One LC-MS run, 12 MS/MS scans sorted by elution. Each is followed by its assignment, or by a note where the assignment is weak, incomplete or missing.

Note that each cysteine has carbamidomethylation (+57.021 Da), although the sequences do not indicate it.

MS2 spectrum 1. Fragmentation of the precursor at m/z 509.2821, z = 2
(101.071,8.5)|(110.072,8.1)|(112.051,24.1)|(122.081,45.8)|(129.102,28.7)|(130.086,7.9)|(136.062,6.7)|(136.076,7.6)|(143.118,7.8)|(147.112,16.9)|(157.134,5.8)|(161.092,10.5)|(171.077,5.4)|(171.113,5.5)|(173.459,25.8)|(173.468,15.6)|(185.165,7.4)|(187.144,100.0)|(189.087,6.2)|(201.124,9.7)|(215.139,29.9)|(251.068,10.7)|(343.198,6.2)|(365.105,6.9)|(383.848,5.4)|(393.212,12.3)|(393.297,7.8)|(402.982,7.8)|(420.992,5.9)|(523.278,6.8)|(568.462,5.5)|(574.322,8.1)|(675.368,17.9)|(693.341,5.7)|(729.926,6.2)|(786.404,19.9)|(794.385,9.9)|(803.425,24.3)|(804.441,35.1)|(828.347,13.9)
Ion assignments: immonium Q 101.071; y1-H2O 129.102; y1-NH3 130.086; y1 147.112; a2 187.144; b2 215.139; b3 343.198; y7-H2O 2+ 393.212; y5 574.322; y6 675.368; y7-NH3 786.404; y7 803.425
First choice: TLQTAEQVK [0.95]
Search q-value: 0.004

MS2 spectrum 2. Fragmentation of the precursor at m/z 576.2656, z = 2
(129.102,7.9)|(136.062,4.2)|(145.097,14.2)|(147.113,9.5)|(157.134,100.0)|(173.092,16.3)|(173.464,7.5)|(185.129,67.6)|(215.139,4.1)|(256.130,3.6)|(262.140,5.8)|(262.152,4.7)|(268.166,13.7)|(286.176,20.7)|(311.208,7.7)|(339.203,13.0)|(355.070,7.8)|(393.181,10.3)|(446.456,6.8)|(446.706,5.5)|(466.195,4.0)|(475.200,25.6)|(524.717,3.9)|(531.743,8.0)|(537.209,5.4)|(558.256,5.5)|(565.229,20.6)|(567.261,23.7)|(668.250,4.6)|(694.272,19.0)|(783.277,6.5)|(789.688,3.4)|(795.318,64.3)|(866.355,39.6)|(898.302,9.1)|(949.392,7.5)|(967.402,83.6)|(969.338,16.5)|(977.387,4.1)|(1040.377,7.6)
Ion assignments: -
First choice: not identified

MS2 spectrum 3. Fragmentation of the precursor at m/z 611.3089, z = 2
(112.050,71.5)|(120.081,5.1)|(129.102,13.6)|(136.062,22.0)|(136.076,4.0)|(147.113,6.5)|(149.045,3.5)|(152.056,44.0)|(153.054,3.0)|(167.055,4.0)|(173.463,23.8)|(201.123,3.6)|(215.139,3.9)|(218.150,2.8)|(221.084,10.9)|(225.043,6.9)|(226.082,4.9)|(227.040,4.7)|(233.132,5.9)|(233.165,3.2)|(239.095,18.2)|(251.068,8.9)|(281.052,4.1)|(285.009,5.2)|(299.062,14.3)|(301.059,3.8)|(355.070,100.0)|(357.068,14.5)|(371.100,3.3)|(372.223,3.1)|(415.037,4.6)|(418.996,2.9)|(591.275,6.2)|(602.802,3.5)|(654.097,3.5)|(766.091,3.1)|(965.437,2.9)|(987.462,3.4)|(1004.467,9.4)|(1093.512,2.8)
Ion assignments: immonium F 120.081; y1-H2O 129.102; y1 147.113; b5 591.275; parent-NH3 2+ 602.802; y9-H2O 1004.467; y10 1093.512
First choice: KAFEDAGIQDK [0.30]; else LTGEQVAESER selected as M+3 [0.10]

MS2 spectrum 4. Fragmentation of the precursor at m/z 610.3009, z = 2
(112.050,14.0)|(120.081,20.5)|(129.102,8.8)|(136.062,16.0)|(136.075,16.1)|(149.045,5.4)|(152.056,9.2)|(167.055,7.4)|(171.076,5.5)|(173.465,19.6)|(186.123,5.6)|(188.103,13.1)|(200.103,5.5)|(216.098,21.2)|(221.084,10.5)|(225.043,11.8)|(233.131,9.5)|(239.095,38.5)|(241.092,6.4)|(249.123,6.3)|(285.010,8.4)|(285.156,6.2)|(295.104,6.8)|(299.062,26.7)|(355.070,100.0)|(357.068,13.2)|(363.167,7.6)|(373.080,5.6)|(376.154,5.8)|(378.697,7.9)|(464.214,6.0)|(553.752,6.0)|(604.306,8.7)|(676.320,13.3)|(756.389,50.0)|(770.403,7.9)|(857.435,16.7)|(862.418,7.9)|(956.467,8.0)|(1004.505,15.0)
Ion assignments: y1-H2O 129.102; a2 233.131; b3 376.154; y8 770.403; y10 956.467
First choice: M(+15.99)LDAPVSGGEPK selected as M+3 [0.45]

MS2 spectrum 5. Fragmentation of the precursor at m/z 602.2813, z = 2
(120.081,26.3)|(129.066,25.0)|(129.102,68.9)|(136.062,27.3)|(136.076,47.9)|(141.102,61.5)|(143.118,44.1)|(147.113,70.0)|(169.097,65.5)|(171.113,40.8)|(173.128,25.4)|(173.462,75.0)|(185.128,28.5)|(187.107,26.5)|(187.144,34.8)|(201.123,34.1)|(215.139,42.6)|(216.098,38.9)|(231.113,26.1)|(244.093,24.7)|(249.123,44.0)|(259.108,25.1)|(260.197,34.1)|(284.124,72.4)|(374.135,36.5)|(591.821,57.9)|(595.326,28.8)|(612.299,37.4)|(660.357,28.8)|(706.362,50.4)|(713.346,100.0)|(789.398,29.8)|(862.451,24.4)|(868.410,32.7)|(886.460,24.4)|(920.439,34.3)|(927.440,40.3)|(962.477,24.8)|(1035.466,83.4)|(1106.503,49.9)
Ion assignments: y1-H2O 129.102; a2 141.102; y1 147.113; b2 169.097; y2 260.197; b3 284.124; y6 660.357; y7 789.398; y8 920.439; y9 1035.466; y10 1106.503
First choice: PADMEAAEELK [0.99]
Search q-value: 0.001

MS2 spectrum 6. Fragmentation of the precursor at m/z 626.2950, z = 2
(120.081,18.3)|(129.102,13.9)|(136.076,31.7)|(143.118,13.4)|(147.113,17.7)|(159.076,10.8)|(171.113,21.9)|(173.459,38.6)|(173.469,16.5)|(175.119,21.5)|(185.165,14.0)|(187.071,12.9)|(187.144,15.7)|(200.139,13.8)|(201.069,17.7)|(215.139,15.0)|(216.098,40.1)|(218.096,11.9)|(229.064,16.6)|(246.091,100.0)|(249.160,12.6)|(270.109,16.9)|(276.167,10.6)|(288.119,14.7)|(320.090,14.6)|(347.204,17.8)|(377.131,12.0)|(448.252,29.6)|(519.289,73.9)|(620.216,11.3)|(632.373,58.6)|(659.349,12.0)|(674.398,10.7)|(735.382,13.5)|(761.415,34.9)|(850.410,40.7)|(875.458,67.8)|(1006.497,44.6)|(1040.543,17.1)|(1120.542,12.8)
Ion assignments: int AS 159.076; a2 218.096; b2-NH3 229.064; b2 246.091; y2 276.167; y3 347.204; b3 377.131; y4 448.252; y5 519.289; b5 620.216; y6 632.373; y7 761.415; y8 875.458; y9 1006.497; y10 1120.542
First choice: MNMNELATASR(+14.02) [0.55]

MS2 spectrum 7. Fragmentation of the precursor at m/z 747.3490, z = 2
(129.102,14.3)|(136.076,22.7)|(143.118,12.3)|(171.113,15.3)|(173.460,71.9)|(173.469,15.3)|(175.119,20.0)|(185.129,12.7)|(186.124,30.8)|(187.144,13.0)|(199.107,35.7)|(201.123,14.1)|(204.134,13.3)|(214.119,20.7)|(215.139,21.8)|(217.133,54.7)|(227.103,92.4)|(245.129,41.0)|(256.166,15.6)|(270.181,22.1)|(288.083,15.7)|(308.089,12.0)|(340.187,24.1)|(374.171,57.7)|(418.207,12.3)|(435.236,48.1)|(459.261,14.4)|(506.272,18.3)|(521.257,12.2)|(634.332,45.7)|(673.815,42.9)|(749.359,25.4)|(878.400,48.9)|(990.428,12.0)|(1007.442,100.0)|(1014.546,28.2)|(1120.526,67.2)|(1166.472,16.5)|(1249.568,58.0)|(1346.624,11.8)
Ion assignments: y1-H2O 129.102; y2-H2O 186.124; y2 204.134; b3 288.083; y5 521.257; y6 634.332
First choice: DGDELN(+0.98)NVLTTDGK selected as M+2 [0.35]; else DGDELNN(+0.98)VLTTDGK selected as M+2 [0.35]

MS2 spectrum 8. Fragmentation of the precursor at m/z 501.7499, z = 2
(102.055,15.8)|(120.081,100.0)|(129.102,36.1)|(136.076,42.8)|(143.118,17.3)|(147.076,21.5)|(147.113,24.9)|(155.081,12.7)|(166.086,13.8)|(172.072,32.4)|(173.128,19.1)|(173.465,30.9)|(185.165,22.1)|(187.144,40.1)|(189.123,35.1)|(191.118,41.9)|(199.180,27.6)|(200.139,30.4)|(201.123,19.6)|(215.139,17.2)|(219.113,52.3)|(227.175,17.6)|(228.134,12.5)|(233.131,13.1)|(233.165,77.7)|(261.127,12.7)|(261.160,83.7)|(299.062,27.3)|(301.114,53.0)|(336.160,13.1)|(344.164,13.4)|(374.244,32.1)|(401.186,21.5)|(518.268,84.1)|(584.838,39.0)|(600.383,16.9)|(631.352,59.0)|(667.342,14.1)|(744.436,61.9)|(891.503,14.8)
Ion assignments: immonium E 102.055; b2 172.072; y2 189.123; b3 301.114; y3 336.160; b7 667.342
First choice: NGEIGPVM(+15.99)IG [0.45]; else NGEIGPVM(+15.99)LG [0.20]

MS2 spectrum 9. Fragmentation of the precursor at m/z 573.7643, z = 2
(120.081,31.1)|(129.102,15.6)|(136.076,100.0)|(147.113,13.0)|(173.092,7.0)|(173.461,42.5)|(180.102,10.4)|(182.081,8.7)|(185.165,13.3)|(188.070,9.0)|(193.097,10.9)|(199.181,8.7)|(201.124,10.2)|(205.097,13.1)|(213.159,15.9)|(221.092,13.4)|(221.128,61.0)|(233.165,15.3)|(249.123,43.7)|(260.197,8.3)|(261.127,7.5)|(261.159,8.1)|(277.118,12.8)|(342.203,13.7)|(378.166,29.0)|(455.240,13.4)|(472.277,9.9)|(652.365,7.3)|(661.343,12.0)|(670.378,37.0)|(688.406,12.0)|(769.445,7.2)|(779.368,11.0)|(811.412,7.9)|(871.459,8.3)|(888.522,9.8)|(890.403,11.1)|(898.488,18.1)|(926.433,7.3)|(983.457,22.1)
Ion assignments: immonium Y 136.076; a2 193.097; y1 205.097; b2 221.092; y3 455.240; y6 811.412; y7 926.433; y8 983.457
First choice: YGDEQVHIW [0.90]
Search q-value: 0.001

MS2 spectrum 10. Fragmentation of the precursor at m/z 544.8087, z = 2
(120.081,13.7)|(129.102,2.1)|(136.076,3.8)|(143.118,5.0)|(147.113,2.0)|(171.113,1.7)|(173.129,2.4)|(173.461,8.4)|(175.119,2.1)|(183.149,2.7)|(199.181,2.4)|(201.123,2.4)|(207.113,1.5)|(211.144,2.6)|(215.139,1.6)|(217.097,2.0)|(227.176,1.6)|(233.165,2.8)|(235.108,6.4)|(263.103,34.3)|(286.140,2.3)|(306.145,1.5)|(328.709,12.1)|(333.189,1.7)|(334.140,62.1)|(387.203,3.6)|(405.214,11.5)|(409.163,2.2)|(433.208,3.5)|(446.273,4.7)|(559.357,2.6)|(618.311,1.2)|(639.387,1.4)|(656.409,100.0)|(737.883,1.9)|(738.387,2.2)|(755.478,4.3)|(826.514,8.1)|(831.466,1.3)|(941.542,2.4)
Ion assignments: immonium F 120.081; int AV-CO 143.118; int AV 171.113; int LS-CO 173.129; int PI-CO 183.149; int IL-CO 199.181; int LS 201.123; int PI 211.144; int IL 227.176; a2 235.108; b2 263.103; int DAV 286.140; a3 306.145; y6 2+ 328.709; y3 333.189; b3 334.140; a4 405.214; b4 433.208; y4 446.273; y5 559.357; y6-NH3 639.387; y6 656.409; y7 755.478; y8 826.514; y9 941.542
First choice: FDAVPILSGR(+14.02) [0.50]

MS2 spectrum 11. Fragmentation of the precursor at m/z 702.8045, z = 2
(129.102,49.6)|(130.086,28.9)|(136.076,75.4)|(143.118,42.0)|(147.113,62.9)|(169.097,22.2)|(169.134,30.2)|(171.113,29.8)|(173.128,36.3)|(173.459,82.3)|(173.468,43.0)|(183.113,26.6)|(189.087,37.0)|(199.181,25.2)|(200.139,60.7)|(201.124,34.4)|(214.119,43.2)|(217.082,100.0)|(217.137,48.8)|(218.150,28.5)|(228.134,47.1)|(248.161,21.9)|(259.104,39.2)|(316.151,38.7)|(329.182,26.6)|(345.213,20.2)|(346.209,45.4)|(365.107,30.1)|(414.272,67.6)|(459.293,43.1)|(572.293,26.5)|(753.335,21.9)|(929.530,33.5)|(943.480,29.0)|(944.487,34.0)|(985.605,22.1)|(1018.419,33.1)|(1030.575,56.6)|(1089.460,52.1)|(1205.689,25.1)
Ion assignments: y1-H2O 129.102; y1-NH3 130.086; immonium Y 136.076; y1 147.113; a2 189.087; b2 217.082; y2 248.161; b3 316.151; y8 1018.419; y9 1089.460
First choice: TDVAEEMMSYTK [0.90]
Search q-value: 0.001

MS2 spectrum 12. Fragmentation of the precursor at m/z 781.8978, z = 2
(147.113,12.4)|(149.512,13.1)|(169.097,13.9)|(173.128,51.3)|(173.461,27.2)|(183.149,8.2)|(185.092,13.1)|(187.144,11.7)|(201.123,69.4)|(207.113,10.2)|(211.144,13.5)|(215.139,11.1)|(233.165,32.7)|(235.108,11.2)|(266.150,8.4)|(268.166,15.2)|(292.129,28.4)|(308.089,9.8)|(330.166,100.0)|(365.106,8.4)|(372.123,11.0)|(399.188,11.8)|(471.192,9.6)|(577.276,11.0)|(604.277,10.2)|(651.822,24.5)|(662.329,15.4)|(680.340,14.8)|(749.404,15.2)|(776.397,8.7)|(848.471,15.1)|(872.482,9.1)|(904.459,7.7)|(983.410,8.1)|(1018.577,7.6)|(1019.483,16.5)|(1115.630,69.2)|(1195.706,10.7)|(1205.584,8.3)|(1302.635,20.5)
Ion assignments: y1 147.113; a2 233.165; y12 2+ 651.822; y7 776.397; y8 904.459; y9 1019.483; y11 1205.584; y12 1302.635
First choice: FIPSVDQGLQEAMK [0.90]
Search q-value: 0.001

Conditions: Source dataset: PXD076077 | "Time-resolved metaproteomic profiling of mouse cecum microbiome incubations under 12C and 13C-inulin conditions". Mouse cecal microbial communities were incubated anaerobically in diluted medium with inulin, either unlabeled or uniformly 13C-labeled, to trace substrate assimilation into proteins by proteomic stable isotope probing. Samples were taken over a 24-hour time course (0–24 h) with biological replicates and analysed by label-free metaproteomics. Proteolysis: trypsin. The instrument was Orbitrap Fusion, and the fragmentation method was HCD.